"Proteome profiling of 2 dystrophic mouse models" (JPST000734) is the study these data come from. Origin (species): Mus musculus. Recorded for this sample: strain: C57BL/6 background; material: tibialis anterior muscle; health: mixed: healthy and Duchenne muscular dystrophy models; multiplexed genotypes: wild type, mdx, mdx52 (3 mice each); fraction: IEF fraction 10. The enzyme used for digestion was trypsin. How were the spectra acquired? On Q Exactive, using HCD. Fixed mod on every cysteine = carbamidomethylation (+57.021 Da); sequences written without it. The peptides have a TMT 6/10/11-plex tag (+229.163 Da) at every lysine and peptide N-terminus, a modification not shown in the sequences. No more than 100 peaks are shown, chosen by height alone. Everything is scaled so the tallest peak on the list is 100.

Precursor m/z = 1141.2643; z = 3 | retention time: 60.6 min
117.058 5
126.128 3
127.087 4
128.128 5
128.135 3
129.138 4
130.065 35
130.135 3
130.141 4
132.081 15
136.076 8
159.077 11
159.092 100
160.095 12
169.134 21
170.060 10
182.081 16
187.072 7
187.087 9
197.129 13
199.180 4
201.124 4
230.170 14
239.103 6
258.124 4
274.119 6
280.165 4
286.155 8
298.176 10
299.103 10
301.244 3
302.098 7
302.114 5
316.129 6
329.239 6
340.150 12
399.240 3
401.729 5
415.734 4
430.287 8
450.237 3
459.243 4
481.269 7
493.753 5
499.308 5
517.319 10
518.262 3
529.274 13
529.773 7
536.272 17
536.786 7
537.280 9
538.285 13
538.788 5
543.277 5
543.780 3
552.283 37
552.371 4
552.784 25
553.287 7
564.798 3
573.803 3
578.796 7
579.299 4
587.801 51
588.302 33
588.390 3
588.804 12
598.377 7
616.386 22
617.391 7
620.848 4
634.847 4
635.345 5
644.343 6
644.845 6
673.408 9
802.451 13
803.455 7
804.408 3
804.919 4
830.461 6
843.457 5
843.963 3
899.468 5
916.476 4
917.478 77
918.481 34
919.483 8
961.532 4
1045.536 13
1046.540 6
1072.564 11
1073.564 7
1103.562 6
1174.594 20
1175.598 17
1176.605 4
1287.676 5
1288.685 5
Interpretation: VTSVGEDWAILVWEPPKYDGGQPVTGY (secure)
Elemental formula: C154[13C]8H239N33[15N]2O46
Theoretical neutral mass: 3420.7648 Da
Intensity explained: 58%
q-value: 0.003
Protein's organism: Mus musculus
Specificity: one end was not made by the enzyme
Stretches of unproven order: L11-Q22, P23-V24
Peak labels:
m/z 126.128: reporter
m/z 128.128: reporter
m/z 128.135: reporter
m/z 129.138: reporter
m/z 130.135: reporter
m/z 130.141: reporter
m/z 136.076: imm Y
m/z 159.077: internal TG
m/z 159.092: imm W
m/z 160.095: imm W iso1
m/z 169.134: internal PV-CO
m/z 182.081: y1+
m/z 187.072: internal GE
m/z 197.129: internal PV
m/z 201.124: internal VT
m/z 230.170: cleaved tag
m/z 239.103: y2+
m/z 258.124: internal WA
m/z 274.119: internal DW-CO
m/z 280.165: internal PVT-H2O
m/z 286.155: internal VW
m/z 298.176: internal PVT
m/z 301.244: a1+
m/z 302.098: internal GED
m/z 302.114: internal DW
m/z 316.129: internal WE
m/z 329.239: b1+
m/z 340.150: y3+
m/z 399.240: internal LVW
m/z 430.287: b2+
m/z 499.308: b3-H2O+
m/z 517.319: b3+
m/z 518.262: y5-H2O+
m/z 536.272: y5+
m/z 537.280: y5+ iso1
m/z 552.371: internal PPK
m/z 588.390: a4+
m/z 598.377: b4-H2O+
m/z 616.386: b4+
m/z 617.391: b4+ iso1
m/z 673.408: b5+
m/z 802.451: b6+
m/z 803.455: b6+ iso1
m/z 830.461: internal PPKYD
m/z 899.468: b7-H2O+
m/z 917.478: b7+
m/z 918.481: b7+ iso1
m/z 919.483: b7+ iso2
m/z 1103.562: b8+
m/z 1174.594: b9+
m/z 1175.598: b9+ iso1
m/z 1176.605: b9+ iso2
m/z 1287.676: b10+
m/z 1288.685: b10+ iso1